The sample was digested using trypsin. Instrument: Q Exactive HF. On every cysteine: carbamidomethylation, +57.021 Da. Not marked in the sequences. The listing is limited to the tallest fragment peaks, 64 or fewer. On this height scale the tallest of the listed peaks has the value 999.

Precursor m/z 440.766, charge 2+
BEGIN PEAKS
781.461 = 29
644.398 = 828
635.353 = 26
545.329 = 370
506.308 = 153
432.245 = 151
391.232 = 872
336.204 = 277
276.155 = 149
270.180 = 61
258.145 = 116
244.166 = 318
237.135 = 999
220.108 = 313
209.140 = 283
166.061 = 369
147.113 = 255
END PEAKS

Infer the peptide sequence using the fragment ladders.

Precursor m/z 440.766 at 2+ works out to 879.517 Da neutral mass.

y series | from C-terminus | start H2O + H+ (19.018):
y1 147.113: +128.095 = K
y2 276.155: +129.042 = E
y 432.245: +156.090 = a mass that would fit R, or G + V
y 545.329: +113.084 = L/I
y 644.398: +99.069 = V
y 781.461: +137.063 = H
From the final y ion to the full peptide (MH+): 99.06 = V

b series, reading in from the N-terminus, initial value a proton (1.007):
b2 237.135: +236.128 = a mass that would fit H + V
b3 336.204: +99.069 = V
b5 506.308: +170.104 = a mass that would fit A + V, or G + L/I
Interval from the last b ion to the full peptide (MH+ less H2O): 356.21 = a gap (residues unknown)

Given the precursor mass, the b ion at 506.308 and the y ion at 432.245 break bonds that are 57.02 apart: G
Given the precursor mass, the b ion at 506.308 and the y ion at 276.155 break bonds that are 99.07 apart: V

For the matched peptide, VHVLGVEK, the calculated mass is 879.518 Da. The masses do not tell L from I, so that choice is not read from the ladders.

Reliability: 99%
Annotated peaks: b2 at 237.135, y7^2 at 391.232, y6 at 644.398, y5 at 545.329, a2 at 209.140, b3 at 336.204, y1 at 147.113, b5 at 506.308, y4 at 432.245, y2 at 276.155, y2-H2O at 258.145, int(VLG) at 270.180, y7 at 781.461